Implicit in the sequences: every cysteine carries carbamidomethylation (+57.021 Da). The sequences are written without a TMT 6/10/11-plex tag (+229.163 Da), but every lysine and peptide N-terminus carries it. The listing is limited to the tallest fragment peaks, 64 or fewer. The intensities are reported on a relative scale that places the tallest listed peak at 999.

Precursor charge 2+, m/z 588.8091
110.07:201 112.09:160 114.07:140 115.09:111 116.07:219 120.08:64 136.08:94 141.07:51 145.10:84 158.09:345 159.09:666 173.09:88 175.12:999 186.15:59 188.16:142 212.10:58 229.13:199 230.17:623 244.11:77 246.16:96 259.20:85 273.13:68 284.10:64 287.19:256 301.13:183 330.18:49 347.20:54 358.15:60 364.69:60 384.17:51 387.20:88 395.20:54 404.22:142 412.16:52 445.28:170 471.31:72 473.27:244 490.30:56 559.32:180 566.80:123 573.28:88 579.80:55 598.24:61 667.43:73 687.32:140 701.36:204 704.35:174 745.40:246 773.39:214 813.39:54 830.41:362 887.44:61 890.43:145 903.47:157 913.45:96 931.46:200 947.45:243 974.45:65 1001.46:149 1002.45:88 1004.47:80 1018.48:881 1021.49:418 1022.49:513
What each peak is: 175.12 [y1 +R] | 246.16 [y2 +A] | 347.20 [y3 +T] | 404.22 [y4 +G] | 704.35 [y6 +NW] | 890.43 [y7 +W] | 287.19 [b1 +G] | 473.27 [b2 +W] | 773.39 [b4 +NW] | 830.41 [b5 +G] | 931.46 [b6 +T] | 158.09 [y1-NH3] | 229.13 [y2-NH3] | 330.18 [y3-NH3] | 387.20 [y4-NH3] | 573.28 [y5-NH3] | 687.32 [y6-NH3] | 813.39 [b5-NH3] | 913.45 [b6-H2O] | 259.20 [a1] | 445.28 [a2] | 559.32 [a3] | 745.40 [a4] | 903.47 [a6] | 579.80 [precursor-H2O++] | 145.10 [internal-TA-CO] | 173.09 [internal-TA] | 244.11 [internal-WG] | 273.13 [internal-WN-CO] | 301.13 [internal-WN] | 358.15 [internal-NWG] | 112.09 [imm(R-NH3)] | 159.09 [imm(W)] | 230.17 [tag ion]
Candidate: GWNWGTAR, 99%
Molecular formula: C51[13C]4H78N15[15N]O13; Error: -0.2 ppm; Species: Drosophila melanogaster; Neutral mass: 1175.604 Da; Order not shown by the fragments: N3-W4

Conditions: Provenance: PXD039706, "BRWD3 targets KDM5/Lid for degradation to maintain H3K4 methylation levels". Organism(s): Drosophila melanogaster. The study asks how the Cul4-DDB1 substrate receptor BRWD3 controls H3K4 methylation in Drosophila. Anti-HA immunoprecipitates from embryos expressing BRWD3-HA and from Oregon-R control embryos (three biological replicates each) were TMT-labelled, pooled and analysed together to find BRWD3 interactors. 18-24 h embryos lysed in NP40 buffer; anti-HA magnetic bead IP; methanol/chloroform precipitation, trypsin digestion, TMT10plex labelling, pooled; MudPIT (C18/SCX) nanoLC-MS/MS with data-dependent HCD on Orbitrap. Recorded for this sample: material: embryos; time: 18-24 h after egg laying; extract: anti-HA immunoprecipitation; mixed conditions: BRWD3-HA IP and Oregon-R control IP, 3 replicates each. Enzyme used for proteolysis: trypsin. Recorded with HCD fragmentation (instrument: Orbitrap Fusion).